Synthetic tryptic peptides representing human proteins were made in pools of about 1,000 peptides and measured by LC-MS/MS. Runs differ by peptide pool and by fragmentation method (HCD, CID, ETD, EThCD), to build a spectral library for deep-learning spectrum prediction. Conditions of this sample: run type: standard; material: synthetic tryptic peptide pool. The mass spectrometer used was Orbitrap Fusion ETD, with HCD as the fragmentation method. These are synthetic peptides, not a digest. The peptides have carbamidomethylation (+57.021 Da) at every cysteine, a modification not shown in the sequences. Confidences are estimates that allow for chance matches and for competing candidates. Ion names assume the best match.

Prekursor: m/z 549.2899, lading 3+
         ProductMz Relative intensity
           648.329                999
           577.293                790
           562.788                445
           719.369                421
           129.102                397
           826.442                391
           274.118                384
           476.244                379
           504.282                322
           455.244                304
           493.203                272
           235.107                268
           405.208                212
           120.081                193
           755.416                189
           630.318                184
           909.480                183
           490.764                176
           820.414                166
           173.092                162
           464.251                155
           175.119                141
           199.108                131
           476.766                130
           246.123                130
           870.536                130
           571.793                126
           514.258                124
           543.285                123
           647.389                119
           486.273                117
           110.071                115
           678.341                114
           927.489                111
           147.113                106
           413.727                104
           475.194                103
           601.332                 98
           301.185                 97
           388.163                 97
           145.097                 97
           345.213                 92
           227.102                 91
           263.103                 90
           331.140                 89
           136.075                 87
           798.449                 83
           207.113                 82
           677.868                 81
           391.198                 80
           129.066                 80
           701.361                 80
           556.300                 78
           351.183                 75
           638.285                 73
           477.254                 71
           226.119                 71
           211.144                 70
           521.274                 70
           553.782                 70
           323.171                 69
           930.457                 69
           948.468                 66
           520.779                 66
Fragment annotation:
y1 +R	175.119
y3 +TE	405.208
y4 +A	476.244
y5 +T	577.293
y6 +A	648.329
y7 +A	719.369
y8 +T	820.414
y10 +GA	948.468
y12 2+ +PP	571.793
b2 +DF	263.103
b3 +K	391.198
b4 +L	504.282
b5 +P	601.332
b7 +PG	755.416
b8 +A	826.442
b8 2+	413.727
b9 +T	927.489
b9 2+	464.251
y6-H2O	630.318
y7-H2O	701.361
y7-H2O 2+	351.183
y10-H2O	930.457
y11-H2O 2+	514.258
y12-H2O 2+	562.788
b4-H2O	486.273
b9-H2O	909.480
b9-H2O 2+	455.244
b10-H2O 2+	490.764
a2	235.107
a8	798.449
prec-H2O 3+	543.285
int. GA	129.066
int. AT-CO	145.097
int. AT	173.092
int. LP	211.144
int. PGA	226.119
int. PPGA	323.171
imm. F	120.081
y4 isotope	477.254
Ranked matches: {"DFKLPPGATAATATER": 0.99}
Mods: none; Molecular formula: C72H116N20O24; Error: +0.4 ppm; Share of listed intensity explained: 71%; Backbone bonds with an ion: 13 of 15; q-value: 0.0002; Measured neutral mass: 1644.848 Da; Residues the ladder does not order: D1-F2, T14-E15